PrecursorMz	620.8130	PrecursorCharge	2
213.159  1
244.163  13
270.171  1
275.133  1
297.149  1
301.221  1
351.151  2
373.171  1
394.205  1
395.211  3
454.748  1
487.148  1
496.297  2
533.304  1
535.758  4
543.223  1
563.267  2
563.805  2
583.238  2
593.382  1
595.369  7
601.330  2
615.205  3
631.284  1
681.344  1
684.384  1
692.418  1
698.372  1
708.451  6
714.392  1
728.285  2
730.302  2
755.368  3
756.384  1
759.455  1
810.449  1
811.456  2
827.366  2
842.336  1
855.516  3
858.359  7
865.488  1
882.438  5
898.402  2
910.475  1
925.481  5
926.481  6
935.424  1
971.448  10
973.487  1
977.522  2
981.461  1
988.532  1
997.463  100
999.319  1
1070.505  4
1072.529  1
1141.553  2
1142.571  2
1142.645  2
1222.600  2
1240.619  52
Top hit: VAVIQFSDDPK plus a sodium ion in place of a proton (+21.982 Da), site not determined, probable, 90%
Protein: Collagen alpha-3(VI) chain (COL6A3, P12111)
Residues: 1271-1281
Species: Homo sapiens
Observed mass: 1239.611 Da
Peak labels:
244.163 y2
583.238 y5
730.302 y6
858.359 y7
971.448 y8
1070.505 y9
535.758 y9^2
1141.553 y10
882.438 b8
997.463 b9
1240.619 prec
213.159 internal VI

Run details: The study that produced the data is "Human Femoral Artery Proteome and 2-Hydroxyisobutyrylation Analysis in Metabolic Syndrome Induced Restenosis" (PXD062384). Sample species: Homo sapiens. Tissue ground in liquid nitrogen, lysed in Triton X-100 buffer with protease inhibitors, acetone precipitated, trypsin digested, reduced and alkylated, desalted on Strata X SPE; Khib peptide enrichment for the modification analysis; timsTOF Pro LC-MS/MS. enzyme=trypsin. Acquired on timsTOF Pro. Fragment peaks have been charge-reduced to 1+ wherever their charge could be determined.